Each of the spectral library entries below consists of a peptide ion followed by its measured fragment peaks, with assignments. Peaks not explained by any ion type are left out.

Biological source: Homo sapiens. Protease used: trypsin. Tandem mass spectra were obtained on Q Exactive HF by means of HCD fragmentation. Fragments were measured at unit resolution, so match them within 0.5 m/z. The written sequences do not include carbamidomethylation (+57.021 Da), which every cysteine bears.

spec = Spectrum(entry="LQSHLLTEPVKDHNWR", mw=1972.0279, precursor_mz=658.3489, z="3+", mzs=[612.30, 526.42, 727.32, 855.45, 1051.53, 225.11, 428.37, 754.49, 698.18, 1052.57, 866.67, 641.46, 1281.57, 301.11, 613.26, 579.34, 594.29, 466.17, 954.48, 475.34, 1282.69, 242.22, 856.47, 922.48, 728.37, 364.14, 775.41, 681.38, 1180.63, 175.11, 1394.71, 692.43, 904.50, 361.21, 329.09, 1395.71, 822.91, 306.67], intensities=[100, 79, 73, 66, 65, 58, 49, 45, 42, 38, 35, 32, 32, 32, 30, 28, 28, 27, 24, 24, 23, 23, 21, 20, 20, 18, 18, 17, 17, 16, 15, 14, 14, 13, 13, 12, 12, 12], annotation=["y4", "y8++", "y5", "y6", "y8", "b2-NH3", "y6++ or y10+++", "y12++", "y11++", "y8 13C", "y14++", "y10++", "y10", "a3", "y4 13C", "b5", "y4-H2O", "b4", "y7", "y3", "y10 13C", "b2", "y6 13C", "b8", "y5 13C", "y5++", "b7-H2O", "b12++", "y9", "y1", "y11", "b6", "b8-H2O", "y2", "b3", "y11 13C", "y13++", "y4++"])
ID confidence: 99%